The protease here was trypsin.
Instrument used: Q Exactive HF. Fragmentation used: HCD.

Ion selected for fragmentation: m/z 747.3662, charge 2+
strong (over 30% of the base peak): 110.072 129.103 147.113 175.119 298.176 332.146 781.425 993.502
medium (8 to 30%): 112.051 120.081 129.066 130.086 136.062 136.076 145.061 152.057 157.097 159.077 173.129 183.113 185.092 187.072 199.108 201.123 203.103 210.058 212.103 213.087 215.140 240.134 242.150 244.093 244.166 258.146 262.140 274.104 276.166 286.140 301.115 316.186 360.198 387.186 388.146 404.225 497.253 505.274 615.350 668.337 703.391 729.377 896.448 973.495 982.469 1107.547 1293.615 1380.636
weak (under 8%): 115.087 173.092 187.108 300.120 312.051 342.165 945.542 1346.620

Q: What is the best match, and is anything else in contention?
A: ISGENPDLYTQTR (99%)

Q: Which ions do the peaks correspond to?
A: 136.08 -> imm Y, 173.13 -> a2, 175.12 -> y1, 183.11 -> b2-H2O, 201.12 -> b2, 240.13 -> b3-H2O, 258.15 -> b3, 274.10 -> internal SGE, 276.17 -> y2, 301.12 -> internal GEN, 387.19 -> b4, 388.15 -> internal SGEN, 404.23 -> y3, 497.25 -> y8 2+, 505.27 -> y4, 668.34 -> y5, 781.43 -> y6, 896.45 -> y7, 993.50 -> y8, 1107.55 -> y9, 1293.62 -> y11, 1380.64 -> y12

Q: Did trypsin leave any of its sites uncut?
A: No.

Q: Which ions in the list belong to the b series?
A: b2, b3 and b4.

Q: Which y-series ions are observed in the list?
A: y1, y2, y3, y4, y5, y6, y7, y8, y9, y11 and y12.

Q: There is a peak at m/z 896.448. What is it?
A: m/z 896.448 = y7; the last 7 residues (DLYTQTR), charge 1+.